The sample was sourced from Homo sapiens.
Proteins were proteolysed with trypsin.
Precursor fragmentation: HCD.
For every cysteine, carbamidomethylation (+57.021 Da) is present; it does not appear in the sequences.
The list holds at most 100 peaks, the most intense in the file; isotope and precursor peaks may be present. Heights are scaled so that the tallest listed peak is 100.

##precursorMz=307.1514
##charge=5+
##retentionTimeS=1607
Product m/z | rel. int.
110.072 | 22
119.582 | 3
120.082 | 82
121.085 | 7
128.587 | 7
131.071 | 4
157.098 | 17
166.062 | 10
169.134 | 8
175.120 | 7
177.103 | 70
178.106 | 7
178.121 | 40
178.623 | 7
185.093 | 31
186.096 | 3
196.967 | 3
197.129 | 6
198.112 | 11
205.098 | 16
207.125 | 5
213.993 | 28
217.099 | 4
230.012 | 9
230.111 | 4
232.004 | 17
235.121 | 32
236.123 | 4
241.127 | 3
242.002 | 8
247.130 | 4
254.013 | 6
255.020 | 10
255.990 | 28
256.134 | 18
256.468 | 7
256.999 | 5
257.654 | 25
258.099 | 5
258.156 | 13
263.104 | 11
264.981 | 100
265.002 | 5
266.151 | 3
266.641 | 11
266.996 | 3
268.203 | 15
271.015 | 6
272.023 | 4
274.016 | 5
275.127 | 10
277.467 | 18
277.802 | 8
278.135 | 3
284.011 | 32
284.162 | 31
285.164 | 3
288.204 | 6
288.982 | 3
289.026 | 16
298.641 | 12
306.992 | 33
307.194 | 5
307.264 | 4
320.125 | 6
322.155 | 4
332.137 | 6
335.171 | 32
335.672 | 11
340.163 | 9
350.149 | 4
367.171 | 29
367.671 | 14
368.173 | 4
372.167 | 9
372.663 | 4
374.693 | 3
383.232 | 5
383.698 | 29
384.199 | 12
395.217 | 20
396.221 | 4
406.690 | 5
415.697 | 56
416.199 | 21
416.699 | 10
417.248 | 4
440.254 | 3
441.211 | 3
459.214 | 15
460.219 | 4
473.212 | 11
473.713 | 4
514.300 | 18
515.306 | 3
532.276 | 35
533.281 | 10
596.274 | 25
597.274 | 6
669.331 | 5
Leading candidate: SPVVGFDPHHHM(+15.99)R
Confidence: 0.99
Close rivals: none
PTMs: oxidation on M12
Calculated mass: 1530.7150 Da
Mass error: +3.6 ppm
Bond coverage: 11 of 12
Protein match: Transducin-like enhancer protein 4 (TLE4, Q04727)
Identified fragments: 175.12 = y1+, 322.16 = y2+, 459.21 = y3+, 230.11 = y3++, 596.27 = y4+, 298.64 = y4++, 367.17 = y5++, 415.70 = y6++, 277.47 = y6+++, 473.21 = y7++, 185.09 = b2+, 284.16 = b3+, 383.23 = b4+, 440.25 = b5+, 258.16 = y2-CH4SO+, 395.22 = y3-CH4SO+, 198.11 = y3-CH4SO++, 532.28 = y4-CH4SO+, 266.64 = y4-CH4SO++, 669.33 = y5-CH4SO+, 335.17 = y5-CH4SO++, 383.70 = y6-CH4SO++, 441.21 = y7-CH4SO++, 266.15 = b3-H2O+, 157.10 = a2+, 320.13 = internal-GFD, 350.15 = internal-DPH, 110.07 = imm. H, 120.08 = imm. F, 121.09 = imm. F isotope, 186.10 = b2+ isotope, 277.80 = y6+++ isotope, 278.14 = y6+++ 2nd isotope, 285.16 = b3+ isotope, 335.67 = y5-CH4SO++ isotope, 367.67 = y5++ isotope, 368.17 = y5++ 2nd isotope, 384.20 = y6-CH4SO++ isotope, 396.22 = y3-CH4SO+ isotope, 416.20 = y6++ isotope, 416.70 = y6++ 2nd isotope, 460.22 = y3+ isotope, 473.71 = y7++ isotope, 533.28 = y4-CH4SO+ isotope, 597.27 = y4+ isotope